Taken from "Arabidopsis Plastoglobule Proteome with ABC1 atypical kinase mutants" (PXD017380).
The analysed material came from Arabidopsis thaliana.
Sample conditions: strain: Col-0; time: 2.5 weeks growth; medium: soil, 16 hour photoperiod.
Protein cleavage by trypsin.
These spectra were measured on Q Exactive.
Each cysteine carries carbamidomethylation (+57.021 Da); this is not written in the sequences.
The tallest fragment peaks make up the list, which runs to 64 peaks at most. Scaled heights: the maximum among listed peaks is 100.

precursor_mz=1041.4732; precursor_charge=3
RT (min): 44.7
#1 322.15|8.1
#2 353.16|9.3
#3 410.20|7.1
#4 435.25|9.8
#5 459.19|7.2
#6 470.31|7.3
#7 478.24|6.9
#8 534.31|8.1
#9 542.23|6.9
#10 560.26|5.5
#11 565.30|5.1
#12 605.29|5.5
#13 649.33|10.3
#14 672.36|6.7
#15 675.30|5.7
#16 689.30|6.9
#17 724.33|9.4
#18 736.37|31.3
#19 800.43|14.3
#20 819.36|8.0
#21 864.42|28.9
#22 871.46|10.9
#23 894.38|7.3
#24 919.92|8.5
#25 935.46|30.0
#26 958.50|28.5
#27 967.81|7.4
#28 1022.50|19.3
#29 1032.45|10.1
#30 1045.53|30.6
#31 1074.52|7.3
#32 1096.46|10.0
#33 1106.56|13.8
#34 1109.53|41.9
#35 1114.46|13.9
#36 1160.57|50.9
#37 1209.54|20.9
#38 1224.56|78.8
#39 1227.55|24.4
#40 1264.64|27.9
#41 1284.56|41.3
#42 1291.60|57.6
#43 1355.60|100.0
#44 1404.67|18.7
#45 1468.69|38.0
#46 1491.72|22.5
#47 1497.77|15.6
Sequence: QM(+15.99)VTTFGMSDIGPWSLMDSSAQSDVIM(+15.99)R - 95%; alternatively QMVTTFGM(+15.99)SDIGPWSLMDSSAQSDVIM(+15.99)R - 5%
The doubt is over which residue is modified.
Modifications: oxidation on M2 and oxidation on M27 | Elemental formula: C131H208N34O46S4 | Calculated mass: 3121.3865 Da | Error: +3.6 ppm | Share of listed intensity explained: 78% | Bond coverage: 16 of 27 | Residues whose order the peaks leave open: Q1-F6, G7-D10, P13-S15, M27-R28
Matched peaks for the first candidate: 1355.60 is y(12) | 1224.56 is y(11) | 1291.60 is y(12)-CH4SO | 1109.53 is y(10) | 1284.56 is b(12) | 1468.69 is y(13) | 736.37 is y(6) | 1045.53 is y(10)-CH4SO | 935.46 is y(8) | 864.42 is y(7) | 958.50 is y(9)-CH4SO | 1227.55 is b(11) | 1491.72 is y(14)-CH4SO | 1209.54 is b(11)-H2O | 1022.50 is y(9) | 1404.67 is y(13)-CH4SO | 800.43 is y(7)-CH4SO | 1114.46 is b(10) | 871.46 is y(8)-CH4SO | 649.33 is y(5) | 1096.46 is b(10)-H2O | 435.25 is y(3) | 724.33 is b(6) | 919.92 is y(16)++ | 534.31 is y(4) | 322.15 is y(2) | 470.31 is y(4)-CH4SO | 894.38 is b(8)-H2O | 459.19 is b(4)-NH3